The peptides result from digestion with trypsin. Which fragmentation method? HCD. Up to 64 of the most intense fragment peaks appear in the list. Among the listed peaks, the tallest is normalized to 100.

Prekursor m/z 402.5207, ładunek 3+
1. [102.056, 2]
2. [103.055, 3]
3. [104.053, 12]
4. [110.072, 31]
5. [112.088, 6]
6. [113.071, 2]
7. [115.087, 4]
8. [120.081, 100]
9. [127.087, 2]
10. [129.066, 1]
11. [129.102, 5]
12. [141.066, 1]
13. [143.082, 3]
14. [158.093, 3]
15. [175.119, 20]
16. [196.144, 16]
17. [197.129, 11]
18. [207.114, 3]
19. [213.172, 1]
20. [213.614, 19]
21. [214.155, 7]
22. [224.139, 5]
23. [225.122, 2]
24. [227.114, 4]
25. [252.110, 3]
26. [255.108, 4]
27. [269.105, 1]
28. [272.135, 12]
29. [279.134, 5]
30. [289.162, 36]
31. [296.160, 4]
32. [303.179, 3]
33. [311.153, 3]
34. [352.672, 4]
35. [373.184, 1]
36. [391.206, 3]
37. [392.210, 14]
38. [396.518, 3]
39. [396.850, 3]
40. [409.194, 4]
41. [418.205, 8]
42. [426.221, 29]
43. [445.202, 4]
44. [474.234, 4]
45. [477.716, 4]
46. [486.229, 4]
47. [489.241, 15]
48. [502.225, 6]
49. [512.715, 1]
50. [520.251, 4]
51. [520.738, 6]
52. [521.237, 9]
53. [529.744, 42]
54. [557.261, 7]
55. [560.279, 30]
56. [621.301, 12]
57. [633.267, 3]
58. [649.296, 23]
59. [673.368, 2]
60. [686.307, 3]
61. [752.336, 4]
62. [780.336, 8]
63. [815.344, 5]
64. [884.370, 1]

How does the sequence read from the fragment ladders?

Precursor m/z 402.5207 at 3+ works out to 1204.540 Da neutral mass.

Reading from the C-terminal end, the y series starts at water plus a proton (19.018):
y1 175.119: +156.101 = R
y2 289.162: +114.043 = N
y3 426.221: +137.059 = H
y4 557.261: +131.040 = M
y5 686.307: +129.046 = E
y6 815.344: +129.037 = E
Last y ion to MH+: 390.20 = a stretch of undetermined residues

Stepping through the b ions from the N-terminus, beginning from a proton (1.007):
b ion 391.206: +390.199 = a stretch of undetermined residues
b ion 520.251: +129.045 = E
b ion 649.296: +129.045 = E
b ion 780.336: +131.040 = M
Subtracting water and the last b ion from MH+: 407.20 = a stretch of undetermined residues

These steps get as far as (390.199 Da)EEMHNR, leaving the gaps open.

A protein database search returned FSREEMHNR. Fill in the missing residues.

390.199 Da is FSR, whose residues add up to 390.202.
Whole peptide: calculated 1204.541 Da, measured 1204.540.

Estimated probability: 99%
Fragment assignments: 102.056 is immonium E | 104.053 is immonium M | 110.072 is immonium H | 112.088 is immonium R-NH3 | 120.081 is immonium F | 158.093 is y1-NH3 | 175.119 is y1 | 207.114 is a2 | 213.614 is y3 2+ | 252.110 is internal HN | 269.105 is internal MH | 272.135 is y2-NH3 | 279.134 is y4 2+ | 289.162 is y2 | 373.184 is internal SRE | 391.206 is b3 | 396.518 is parent-H2O 3+ | 396.850 is parent-NH3 3+ | 409.194 is y3-NH3 | 426.221 is y3 | 477.716 is y7-NH3 2+ | 486.229 is y7 2+ | 502.225 is internal SREE | 520.251 is b4 | 520.738 is y8-H2O 2+ | 529.744 is y8 2+ | 557.261 is y4 | 621.301 is a5 | 649.296 is b5 | 686.307 is y5 | 752.336 is a6 | 780.336 is b6 | 815.344 is y6